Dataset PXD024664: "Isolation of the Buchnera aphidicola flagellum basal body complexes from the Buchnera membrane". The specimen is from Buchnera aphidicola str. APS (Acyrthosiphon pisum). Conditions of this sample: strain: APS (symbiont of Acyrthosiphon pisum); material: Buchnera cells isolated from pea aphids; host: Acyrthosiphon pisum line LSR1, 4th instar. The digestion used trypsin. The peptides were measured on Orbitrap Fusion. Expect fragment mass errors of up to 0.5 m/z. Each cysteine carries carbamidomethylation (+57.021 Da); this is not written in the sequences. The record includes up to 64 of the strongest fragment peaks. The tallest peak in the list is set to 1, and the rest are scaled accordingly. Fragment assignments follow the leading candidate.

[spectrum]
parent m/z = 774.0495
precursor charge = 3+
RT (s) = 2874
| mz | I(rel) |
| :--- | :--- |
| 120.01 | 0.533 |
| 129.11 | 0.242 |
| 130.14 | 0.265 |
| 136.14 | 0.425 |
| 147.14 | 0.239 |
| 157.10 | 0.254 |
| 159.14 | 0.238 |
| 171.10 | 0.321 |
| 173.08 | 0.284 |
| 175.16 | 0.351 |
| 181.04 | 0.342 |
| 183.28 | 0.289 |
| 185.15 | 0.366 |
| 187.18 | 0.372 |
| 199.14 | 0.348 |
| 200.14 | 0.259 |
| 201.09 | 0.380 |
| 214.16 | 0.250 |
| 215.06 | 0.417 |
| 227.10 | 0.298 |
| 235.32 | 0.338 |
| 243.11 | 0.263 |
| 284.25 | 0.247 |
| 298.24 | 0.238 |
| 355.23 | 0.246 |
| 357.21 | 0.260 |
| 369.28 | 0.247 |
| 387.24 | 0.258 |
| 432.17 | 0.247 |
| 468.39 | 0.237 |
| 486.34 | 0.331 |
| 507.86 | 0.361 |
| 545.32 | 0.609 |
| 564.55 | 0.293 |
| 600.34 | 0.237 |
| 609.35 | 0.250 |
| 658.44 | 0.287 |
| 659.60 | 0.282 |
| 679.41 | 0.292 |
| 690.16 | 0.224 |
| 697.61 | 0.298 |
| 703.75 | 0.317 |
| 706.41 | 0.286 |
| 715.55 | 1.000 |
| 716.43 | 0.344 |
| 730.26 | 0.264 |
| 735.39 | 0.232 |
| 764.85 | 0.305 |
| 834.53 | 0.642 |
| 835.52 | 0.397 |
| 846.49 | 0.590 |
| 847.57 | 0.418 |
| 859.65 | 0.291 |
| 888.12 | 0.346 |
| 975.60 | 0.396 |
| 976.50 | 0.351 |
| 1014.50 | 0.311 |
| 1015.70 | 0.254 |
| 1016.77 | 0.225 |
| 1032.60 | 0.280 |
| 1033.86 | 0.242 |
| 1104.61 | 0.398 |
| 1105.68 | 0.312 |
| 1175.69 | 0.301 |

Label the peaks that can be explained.
y1 +R 175.16, y3 +QE 432.17, y4 +L 545.32, y5 +L 658.44, y6 +G 715.55, y7 +M 846.49, y8 +E 975.60, y9 +E 1104.61, y10 +A 1175.69, b4 387.24, b5 +V 486.34, b7 +GY 706.41, b8 +Q 834.53, b10 +PT 1032.60, y1-H2O 157.10, b3-H2O 298.24, b4-H2O 369.28, b5-H2O 468.39, b10-H2O++ 507.86, b11-H2O++ 564.55, a2 201.09, imm(Y) 136.14, y6 isotope 716.43, b8 isotope 835.52, y9 isotope 1105.68

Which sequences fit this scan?
1) MPSAVGYQPTLAEEMGLLQER: 0.99